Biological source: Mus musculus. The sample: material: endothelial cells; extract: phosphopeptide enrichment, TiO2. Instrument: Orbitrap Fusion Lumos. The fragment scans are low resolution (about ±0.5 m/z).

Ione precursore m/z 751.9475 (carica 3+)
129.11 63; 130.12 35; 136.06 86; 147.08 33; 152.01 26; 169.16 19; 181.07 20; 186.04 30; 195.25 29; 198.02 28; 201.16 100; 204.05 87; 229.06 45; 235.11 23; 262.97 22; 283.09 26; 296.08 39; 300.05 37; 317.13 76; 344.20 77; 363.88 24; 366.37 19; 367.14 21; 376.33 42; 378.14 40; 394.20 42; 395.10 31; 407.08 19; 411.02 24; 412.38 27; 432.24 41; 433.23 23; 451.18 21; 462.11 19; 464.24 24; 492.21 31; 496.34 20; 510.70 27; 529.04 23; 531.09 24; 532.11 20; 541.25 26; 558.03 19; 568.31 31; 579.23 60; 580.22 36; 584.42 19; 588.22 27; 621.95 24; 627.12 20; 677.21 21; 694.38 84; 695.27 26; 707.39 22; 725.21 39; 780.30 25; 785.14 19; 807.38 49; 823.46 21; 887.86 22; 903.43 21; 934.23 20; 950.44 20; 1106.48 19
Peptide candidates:
1. KS(+79.97)PVFS(+79.97)DEDS(+79.97)DLDFDIGK, probability 0.99
Modifications: phosphorylation on S2, phosphorylation on S6 and phosphorylation on S10
Formula: C88H135N20O43P3
Precursor mass error: +0.1 ppm
Matched intensity: 40%
Cleavages seen: 10 of 17
Source protein: U3 small nucleolar ribonucleoprotein protein MPP10 (Mphosph10, Q810V0)
Species: Mus musculus
Stretches of unproven order: K1-S2, P3-V4, F5-S6, D7-D11
Marked peaks:
129.11 63 <y(1)-H2O>; 130.12 35 <?>; 136.06 86 <?>; 147.08 33 <y(1)>; 152.01 26 <?>; 169.16 19 <?>; 181.07 20 <?>; 186.04 30 <y(2)-H2O>; 195.25 29 <?>; 198.02 28 <b(2)-H3PO4 or b(4)-H3PO4^2>; 201.16 100 <?>; 204.05 87 <y(2)>; 229.06 45 <?>; 235.11 23 <?>; 262.97 22 <?>; 283.09 26 <?>; 296.08 39 <b(2)>; 300.05 37 <?>; 317.13 76 <y(3)>; 344.20 77 <?>; 363.88 24 <?>; 366.37 19 <?>; 367.14 21 <?>; 376.33 42 <?>; 378.14 40 <?>; 394.20 42 <b(4)-H3PO4>; 395.10 31 <?>; 407.08 19 <?>; 411.02 24 <?>; 412.38 27 <b(7)-H3PO4^2>; 432.24 41 <y(4)>; 433.23 23 <?>; 451.18 21 <?>; 462.11 19 <?>; 464.24 24 <a(4)>; 492.21 31 <b(4)>; 496.34 20 <y(9)-H3PO4^2>; 510.70 27 <?>; 529.04 23 <?>; 531.09 24 <?>; 532.11 20 <?>; 541.25 26 <b(5)-H3PO4>; 558.03 19 <?>; 568.31 31 <?>; 579.23 60 <y(5)>; 580.22 36 <?>; 584.42 19 <?>; 588.22 27 <?>; 621.95 24 <?>; 627.12 20 <?>; 677.21 21 <?>; 694.38 84 <y(6)>; 695.27 26 <y(6) isotope>; 707.39 22 <?>; 725.21 39 <y(12)^2>; 780.30 25 <?>; 785.14 19 <?>; 807.38 49 <y(7)>; 823.46 21 <?>; 887.86 22 <?>; 903.43 21 <?>; 934.23 20 <?>; 950.44 20 <?>; 1106.48 19 <y(10)-H3PO4>